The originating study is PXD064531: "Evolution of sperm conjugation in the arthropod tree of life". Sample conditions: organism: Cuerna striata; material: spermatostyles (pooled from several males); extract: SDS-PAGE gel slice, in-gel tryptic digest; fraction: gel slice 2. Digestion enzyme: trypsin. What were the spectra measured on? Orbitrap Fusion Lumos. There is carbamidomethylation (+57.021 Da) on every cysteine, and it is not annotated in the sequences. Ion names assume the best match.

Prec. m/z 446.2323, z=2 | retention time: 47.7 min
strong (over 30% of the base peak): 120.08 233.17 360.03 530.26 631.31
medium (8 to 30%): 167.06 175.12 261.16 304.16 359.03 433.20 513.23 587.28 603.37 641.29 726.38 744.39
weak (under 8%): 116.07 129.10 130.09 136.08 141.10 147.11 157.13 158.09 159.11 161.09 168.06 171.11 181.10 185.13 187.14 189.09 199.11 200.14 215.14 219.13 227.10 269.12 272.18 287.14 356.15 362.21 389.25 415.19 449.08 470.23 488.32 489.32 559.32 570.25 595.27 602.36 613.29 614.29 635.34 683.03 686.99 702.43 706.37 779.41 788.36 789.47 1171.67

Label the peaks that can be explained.
120.08  imm(F)
158.09  y1-NH3
171.11  internal TP-CO
175.12  y1
181.10  internal TP-H2O
187.14  internal LT-CO
199.11  internal TP
215.14  internal LT
227.10  internal PE
233.17  a2
261.16  b2
287.14  y2-NH3
304.16  y2
356.15  internal PEE
362.21  b3
415.19  y3-H2O
433.20  y3
513.23  y4-NH3
530.26  y4
613.29  y5-H2O
631.31  y5
726.38  y6-H2O
744.39  y6

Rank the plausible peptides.
FLTPEER [high]